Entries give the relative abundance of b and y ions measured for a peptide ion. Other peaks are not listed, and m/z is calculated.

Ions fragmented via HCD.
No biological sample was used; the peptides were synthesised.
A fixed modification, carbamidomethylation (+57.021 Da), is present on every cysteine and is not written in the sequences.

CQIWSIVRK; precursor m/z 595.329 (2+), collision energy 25
147.113 20 y1
289.096 79 b2
303.214 13 y2
402.181 57 b3
402.282 7 y3
451.285 3 y7++
515.314 5 y8++
515.366 8 y4
522.276 15 b8++
588.260 14 b4
602.398 38 y5
788.478 100 y6
901.562 64 y7
1043.546 6 b8

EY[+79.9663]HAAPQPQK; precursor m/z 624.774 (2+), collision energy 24
147.113 9 y1
372.224 100 y3
438.738 43 y8++
510.138 31 b3
560.253 24 y9++
581.176 37 b4
597.336 84 y5
652.213 52 b5
668.373 32 y6
739.410 36 y7
876.469 12 y8
877.324 74 b7
1102.435 9 b9

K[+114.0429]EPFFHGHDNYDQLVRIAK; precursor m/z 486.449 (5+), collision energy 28
147.113 25 y1
218.150 6 y2
244.171 3 y4++
293.705 4 y5++
331.234 3 y3
350.247 10 y6++
369.217 4 y9+++
372.188 20 b2
403.853 7 b9+++
414.277 32 y7++
441.867 4 b10+++
469.241 6 b3
471.790 37 y8++
487.335 13 y4
491.260 6 y12+++
510.267 22 y13+++
534.564 7 b12+++
547.762 3 b8++
553.322 41 y9++
555.953 70 y14+++
577.250 2 b13+++
586.404 36 y5
604.976 61 y15+++
610.343 18 y10++
653.999 35 y16+++
662.297 9 b10++
667.857 17 y11++
686.350 100 y17+++
699.488 25 y6
700.001 3 b16+++
729.364 7 y18+++
736.386 11 y12++
763.377 3 b5
764.897 32 y13++
801.342 4 b12++
827.546 11 y7
833.426 10 y14++
906.961 8 y15++
942.573 8 y8
980.495 4 y16++
1219.679 2 y10

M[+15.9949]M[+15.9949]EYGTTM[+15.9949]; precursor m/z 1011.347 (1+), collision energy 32
166.053 19 y1
267.101 43 y2
295.078 100 b2
368.149 11 y3
424.121 99 b3
425.170 13 y4
587.184 41 b4
588.233 33 y5
644.205 14 b5
745.253 9 b6

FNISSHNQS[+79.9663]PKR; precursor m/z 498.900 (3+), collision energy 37
175.119 100 y1
200.637 13 y3++
262.119 89 b2
400.267 76 y3
473.716 19 y7++
517.232 18 y8++
567.265 8 y4
809.367 17 y6

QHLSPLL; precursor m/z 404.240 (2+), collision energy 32
132.102 100 y1
233.624 6 b4++
245.186 5 y2
266.125 35 b2
282.150 14 b5++
379.209 42 b3
466.241 92 b4
563.294 17 b5
676.378 11 b6